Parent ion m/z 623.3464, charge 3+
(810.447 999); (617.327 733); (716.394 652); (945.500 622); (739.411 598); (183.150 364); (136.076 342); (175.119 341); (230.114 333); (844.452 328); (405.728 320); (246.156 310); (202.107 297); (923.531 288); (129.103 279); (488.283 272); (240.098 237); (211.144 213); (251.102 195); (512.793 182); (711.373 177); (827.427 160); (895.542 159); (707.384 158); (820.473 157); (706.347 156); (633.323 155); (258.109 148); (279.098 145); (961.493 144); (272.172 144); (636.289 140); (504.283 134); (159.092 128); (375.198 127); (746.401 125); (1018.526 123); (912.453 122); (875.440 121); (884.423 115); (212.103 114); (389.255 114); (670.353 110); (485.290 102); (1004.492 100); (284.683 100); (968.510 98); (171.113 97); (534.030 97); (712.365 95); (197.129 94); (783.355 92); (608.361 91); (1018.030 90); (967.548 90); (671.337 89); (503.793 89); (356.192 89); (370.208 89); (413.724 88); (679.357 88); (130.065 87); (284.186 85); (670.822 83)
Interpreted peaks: 175.119 y1 +R; 246.156 y2 +A; 375.198 y3 +E; 488.283 y4 +L; 617.327 y5 +E; 716.394 y6 +V; 844.452 y7 +Q; 945.500 y8 +T; 739.411 b7; 370.208 b7++; 810.447 b8 +A; 405.728 b8++; 923.531 b9 +I; 512.793 b10++ +T; 827.427 y7-NH3; 413.724 y7-H2O++; 503.793 b10-H2O++; 504.283 b10-NH3++; 895.542 a9; 183.150 PL-CO internal; 197.129 VP internal; 211.144 PL internal; 212.103 TQ-H2O internal; 230.114 TQ internal
Call: ASRVPLDAITQVELEAR (prob. 99%)
PTMs: none; Formula: C80H138N24O27; Error: +0.6 ppm; Bonds covered: 10 of 16; Organism: Ectocarpus siliculosus; Observed mass: 1867.017 Da

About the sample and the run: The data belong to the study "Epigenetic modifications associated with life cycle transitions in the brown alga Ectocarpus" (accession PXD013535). The sample material stems from Ectocarpus siliculosus. The sample: strain: Ec32; material: histones from isolated nuclei; extract: acid-extracted histones, SDS-PAGE gel band, protease digest. Digestion of the proteins employed trypsin. Peptides were fragmented with HCD and the spectra were recorded on Q Exactive HF-X.